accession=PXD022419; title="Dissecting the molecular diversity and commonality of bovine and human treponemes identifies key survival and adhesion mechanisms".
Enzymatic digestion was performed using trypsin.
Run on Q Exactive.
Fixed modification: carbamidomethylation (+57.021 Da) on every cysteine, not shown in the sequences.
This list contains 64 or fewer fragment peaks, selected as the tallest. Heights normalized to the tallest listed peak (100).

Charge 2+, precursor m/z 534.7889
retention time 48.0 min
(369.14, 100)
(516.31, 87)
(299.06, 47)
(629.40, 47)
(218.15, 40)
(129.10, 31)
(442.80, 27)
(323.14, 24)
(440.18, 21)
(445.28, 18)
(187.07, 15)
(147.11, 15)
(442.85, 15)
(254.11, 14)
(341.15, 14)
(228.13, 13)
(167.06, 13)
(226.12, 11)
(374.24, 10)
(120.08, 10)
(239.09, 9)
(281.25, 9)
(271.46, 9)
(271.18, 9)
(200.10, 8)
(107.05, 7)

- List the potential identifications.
  (-17.03)-QAADALAAGVAK, confident, 99%

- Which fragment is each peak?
  b4 369.14, y6 516.31, y7 629.40, y2 218.15, y1-H2O 129.10, b5 440.18, y5 445.28, int. AD 187.07, y1 147.11, b3 254.11, a4 341.15, int. AGV 228.13, a3 226.12, y4 374.24, int. AAG 200.10